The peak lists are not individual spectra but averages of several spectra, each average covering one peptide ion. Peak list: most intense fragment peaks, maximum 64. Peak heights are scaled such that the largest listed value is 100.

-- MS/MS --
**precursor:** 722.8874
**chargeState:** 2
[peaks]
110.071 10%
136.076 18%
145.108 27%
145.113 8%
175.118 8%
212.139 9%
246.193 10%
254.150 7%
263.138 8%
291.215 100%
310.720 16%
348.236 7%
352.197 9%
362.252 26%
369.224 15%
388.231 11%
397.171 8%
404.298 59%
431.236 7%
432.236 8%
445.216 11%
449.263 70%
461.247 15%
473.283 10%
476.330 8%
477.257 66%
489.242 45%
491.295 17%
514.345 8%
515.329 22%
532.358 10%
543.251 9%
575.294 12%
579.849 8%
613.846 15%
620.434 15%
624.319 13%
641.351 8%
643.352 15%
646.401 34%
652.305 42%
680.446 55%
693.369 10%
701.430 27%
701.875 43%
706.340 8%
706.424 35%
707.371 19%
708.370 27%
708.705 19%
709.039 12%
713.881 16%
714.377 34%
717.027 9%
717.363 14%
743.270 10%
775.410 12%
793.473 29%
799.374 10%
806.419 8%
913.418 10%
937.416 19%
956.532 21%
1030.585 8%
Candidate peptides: {"(itraq4)-NTEYFNQLK(itraq4)": "99%"}
Modifications: an iTRAQ 4-plex tag on the N-terminus and an iTRAQ 4-plex tag on K9; Elemental formula: C60[13C]6H101N15[15N]2O19; Matched intensity: 40%; Backbone bonds with an ion: 6 of 8; Order not shown by the fragments: N1-E3
Fragment matches:
m/z 291.22: y1
m/z 404.30: y2
m/z 489.24: b3
m/z 652.31: b4
m/z 714.38: precursor-NH3++
m/z 646.40: y4
m/z 793.47: y5
m/z 145.11: intact tag
m/z 515.33: y3-NH3
m/z 956.53: y6
m/z 136.08: imm. Y
m/z 713.88: precursor-H2O++
m/z 461.25: a3
m/z 624.32: a4
m/z 532.36: y3
m/z 913.42: b6
m/z 799.37: b5
m/z 514.35: y3-H2O

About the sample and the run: The sample was sourced from Plasmodium falciparum. Precursors were fragmented using HCD.